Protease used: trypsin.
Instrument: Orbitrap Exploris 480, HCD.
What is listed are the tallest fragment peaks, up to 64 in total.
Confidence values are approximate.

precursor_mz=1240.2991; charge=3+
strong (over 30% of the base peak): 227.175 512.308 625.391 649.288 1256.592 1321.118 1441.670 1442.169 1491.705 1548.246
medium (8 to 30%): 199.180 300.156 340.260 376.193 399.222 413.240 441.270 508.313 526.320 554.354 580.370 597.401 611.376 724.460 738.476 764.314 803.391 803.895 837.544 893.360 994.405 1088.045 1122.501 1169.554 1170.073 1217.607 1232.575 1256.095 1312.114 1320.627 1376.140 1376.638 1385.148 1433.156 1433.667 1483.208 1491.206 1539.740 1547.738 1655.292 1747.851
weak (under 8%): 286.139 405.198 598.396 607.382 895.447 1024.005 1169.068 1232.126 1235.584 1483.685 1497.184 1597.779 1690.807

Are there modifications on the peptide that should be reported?
Yes. Modification(s): propionamide on C12.

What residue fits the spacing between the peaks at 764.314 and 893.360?
For a gap of 129.046, the match is glutamate (E), with residue mass 129.043.

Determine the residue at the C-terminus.
The residue is arginine (R).

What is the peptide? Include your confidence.
LLLADVLVNQEC(+71.04)YQNAAAILEQLKTEDGTDSNR, fairly confident, 90%

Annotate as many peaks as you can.
y3 at 376.193 | y6 at 649.288 | y7 at 764.314 | y8 at 893.360 | y9 at 994.405 | y10 at 1122.501 | y11 at 1235.584 | y14^2 at 803.391 | y16^2 at 895.447 | y21^2 at 1169.068 | y22^2 at 1256.095 | y23^2 at 1320.627 | y25^2 at 1441.670 | y26^2 at 1491.206 | y27^2 at 1547.738 | b2 at 227.175 | b3 at 340.260 | b5 at 526.320 | b6 at 625.391 | b7 at 738.476 | b8 at 837.544 | y23-NH3^2 at 1312.114 | y24-NH3^2 at 1376.140 | y25-NH3^2 at 1433.156 | b5-H2O at 508.313 | b6-H2O at 607.382 | a2 at 199.180 | a6 at 597.401 | int. ADV at 286.139 | int. LAD at 300.156 | int. LADV at 399.222 | int. LLAD at 413.240 | y14^2 iso1 at 803.895 | y22^2 iso1 at 1256.592 | y23^2 iso1 at 1321.118 | y24-NH3^2 iso1 at 1376.638 | y25-NH3^2 iso1 at 1433.667 | y25^2 iso1 at 1442.169

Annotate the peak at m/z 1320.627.
You are looking at y23^2 at m/z 1320.627, which corresponds to the last 23 residues (ECYQNAAAILEQLKTEDGTDSNR), charge 2+.

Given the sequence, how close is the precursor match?
We calculate m/z 1240.2913, so the error is +6.3 ppm.